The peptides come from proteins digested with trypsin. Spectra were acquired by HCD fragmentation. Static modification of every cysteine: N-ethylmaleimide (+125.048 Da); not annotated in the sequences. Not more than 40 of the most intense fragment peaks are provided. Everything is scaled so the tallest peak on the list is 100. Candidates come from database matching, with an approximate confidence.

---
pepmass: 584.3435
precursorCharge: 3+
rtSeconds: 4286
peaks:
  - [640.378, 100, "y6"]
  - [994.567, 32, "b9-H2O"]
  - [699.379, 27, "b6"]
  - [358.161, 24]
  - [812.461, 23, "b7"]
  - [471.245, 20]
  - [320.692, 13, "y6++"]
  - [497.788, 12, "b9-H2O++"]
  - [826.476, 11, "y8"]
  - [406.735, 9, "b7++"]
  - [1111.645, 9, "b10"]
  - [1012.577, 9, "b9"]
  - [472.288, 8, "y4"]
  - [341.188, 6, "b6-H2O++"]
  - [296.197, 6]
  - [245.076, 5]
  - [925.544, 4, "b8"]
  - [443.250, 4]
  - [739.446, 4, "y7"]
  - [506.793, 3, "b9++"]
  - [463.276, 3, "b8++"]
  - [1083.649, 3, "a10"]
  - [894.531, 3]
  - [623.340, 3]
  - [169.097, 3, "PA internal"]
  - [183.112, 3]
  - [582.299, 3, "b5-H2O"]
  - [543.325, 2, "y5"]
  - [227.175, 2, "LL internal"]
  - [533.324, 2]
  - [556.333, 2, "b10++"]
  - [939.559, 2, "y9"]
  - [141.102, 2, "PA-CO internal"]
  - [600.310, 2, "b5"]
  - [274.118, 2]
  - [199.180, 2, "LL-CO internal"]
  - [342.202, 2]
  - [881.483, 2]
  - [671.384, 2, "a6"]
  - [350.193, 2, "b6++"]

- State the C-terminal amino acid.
  Arginine, symbol R.

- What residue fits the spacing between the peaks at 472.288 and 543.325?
  Observed 71.037, residue mass 71.037, matched to alanine (A).

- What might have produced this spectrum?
  REQVSVLLSVPAPLSR, probability 0.99

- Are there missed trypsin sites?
  Yes: after R1 (1 in all).

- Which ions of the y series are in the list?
  y4, y5, y6, y7, y8 and y9.

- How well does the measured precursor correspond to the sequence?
  theoretical_mz=584.3440; error=-0.8 ppm.